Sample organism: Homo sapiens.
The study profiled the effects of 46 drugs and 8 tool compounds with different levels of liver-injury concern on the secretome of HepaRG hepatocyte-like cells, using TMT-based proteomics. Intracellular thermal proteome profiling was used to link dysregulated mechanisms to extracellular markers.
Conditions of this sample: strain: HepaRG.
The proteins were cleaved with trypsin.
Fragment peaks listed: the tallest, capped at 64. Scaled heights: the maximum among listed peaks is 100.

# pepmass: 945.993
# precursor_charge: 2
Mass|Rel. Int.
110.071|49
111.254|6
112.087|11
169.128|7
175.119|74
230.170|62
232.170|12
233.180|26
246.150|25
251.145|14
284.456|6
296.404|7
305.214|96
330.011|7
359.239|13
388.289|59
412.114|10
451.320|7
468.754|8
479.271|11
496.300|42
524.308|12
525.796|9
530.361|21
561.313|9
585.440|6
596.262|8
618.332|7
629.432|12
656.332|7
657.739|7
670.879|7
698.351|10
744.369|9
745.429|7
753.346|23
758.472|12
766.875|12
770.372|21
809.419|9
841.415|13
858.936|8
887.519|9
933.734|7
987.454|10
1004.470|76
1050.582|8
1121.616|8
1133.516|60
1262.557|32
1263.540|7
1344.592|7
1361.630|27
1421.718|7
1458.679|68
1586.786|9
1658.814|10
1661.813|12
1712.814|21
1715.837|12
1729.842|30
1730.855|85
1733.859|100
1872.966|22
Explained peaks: 110.071 immonium H, 112.087 immonium R-NH3, 175.119 y1, 305.214 intact tag, 359.239 y3, 479.271 y4-NH3, 496.300 y4, 525.796 b6^2, 530.361 b2, 561.313 b7^2, 618.332 b8^2, 629.432 b3, 656.332 y5, 698.351 b9^2, 753.346 y6-NH3, 758.472 b4, 766.875 b10^2, 770.372 y6, 841.415 y7, 858.936 b12^2, 887.519 b5, 987.454 y8-NH3, 1004.470 y8, 1050.582 b6, 1121.616 b7, 1133.516 y9, 1262.557 y10, 1344.592 y11-NH3, 1361.630 y11, 1458.679 y12
Top candidate: [TMTpro]-KPVEEYANC[Carbamidomethyl]HLAR 0.65; K[TMTpro]PVEEYANC[Carbamidomethyl]HLAR 0.30
Localization is not certain.